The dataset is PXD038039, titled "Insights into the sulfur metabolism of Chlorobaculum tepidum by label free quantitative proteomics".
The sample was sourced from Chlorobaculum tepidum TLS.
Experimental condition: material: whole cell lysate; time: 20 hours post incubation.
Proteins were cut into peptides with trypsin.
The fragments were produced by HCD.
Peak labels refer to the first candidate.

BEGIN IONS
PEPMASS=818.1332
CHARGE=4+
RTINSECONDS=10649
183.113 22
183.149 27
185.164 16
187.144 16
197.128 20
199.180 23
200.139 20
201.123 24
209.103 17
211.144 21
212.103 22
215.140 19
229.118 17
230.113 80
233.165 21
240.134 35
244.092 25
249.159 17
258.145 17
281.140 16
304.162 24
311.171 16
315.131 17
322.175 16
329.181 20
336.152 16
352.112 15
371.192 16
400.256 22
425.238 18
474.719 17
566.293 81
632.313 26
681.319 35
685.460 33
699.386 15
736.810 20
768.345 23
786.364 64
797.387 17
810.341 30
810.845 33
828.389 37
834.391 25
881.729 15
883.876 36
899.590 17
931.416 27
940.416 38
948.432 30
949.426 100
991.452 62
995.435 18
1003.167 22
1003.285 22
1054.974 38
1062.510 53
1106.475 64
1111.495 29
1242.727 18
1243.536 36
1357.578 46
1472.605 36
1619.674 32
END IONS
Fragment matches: 183.113 int. VT-H2O; 201.123 int. VT; 212.103 int. TQ-H2O; 229.118 int. VE; 230.113 int. TQ; 240.134 b2-H2O; 244.092 int. DAG; 258.145 b2; 304.162 y2; 311.171 int. VTQ-H2O; 315.131 int. DAGA; 329.181 int. VTQ; 566.293 y4; 681.319 y5; 736.810 y11++; 768.345 b8-H2O; 786.364 b8; 810.341 y12++; 810.845 y12++ M+1; 828.389 y6; 883.876 y13++; 931.416 b9-H2O; 940.416 y14++; 949.426 b9; 991.452 y7; 995.435 y15-H2O++; 1054.974 y16++; 1062.510 b10; 1106.475 y8; 1243.536 y9; 1357.578 y10; 1472.605 y11; 1619.674 y12
Top hit: EKVDAGADYIVTQLFFDNHDYFDYVER
Conf.: 99%
Other possibilities: none
PTMs: none | Chemical formula: C150H209N35O48 | Bonds covered: 17 of 26 | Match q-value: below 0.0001 | From protein: Methylenetetrahydrofolate reductase (metF, Q8KCP5) | Location: 168-194 | Protein's organism: Chlorobaculum tepidum | Neutral mass: 3268.504 Da | Residues the ladder does not order: E1-K2, V3-D8, T12-Q13, Y24-V25, E26-R27